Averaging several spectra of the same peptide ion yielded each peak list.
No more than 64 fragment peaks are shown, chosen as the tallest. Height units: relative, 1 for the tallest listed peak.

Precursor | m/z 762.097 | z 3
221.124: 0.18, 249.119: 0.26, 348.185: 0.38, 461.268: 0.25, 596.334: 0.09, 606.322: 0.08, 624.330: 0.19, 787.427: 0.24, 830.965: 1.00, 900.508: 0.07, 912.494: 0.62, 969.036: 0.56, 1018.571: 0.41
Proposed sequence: TFVLYPSLGVGHLIPMVELAK 0.90
Modified residues: none | Monoisotopic mass: 2283.2701 Da
Assigned peaks: 787.427 y(7) | 900.508 y(8) | 830.965 y(16) 2+ | 912.494 y(17) 2+ | 969.036 y(18) 2+ | 1018.571 y(19) 2+ | 249.119 b(2) | 348.185 b(3) | 461.268 b(4) | 624.330 b(5) | 606.322 b(5)-H2O | 221.124 a(2) | 596.334 a(5)

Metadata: The sample was prepared from Zea mays. The fragmentation method was CID.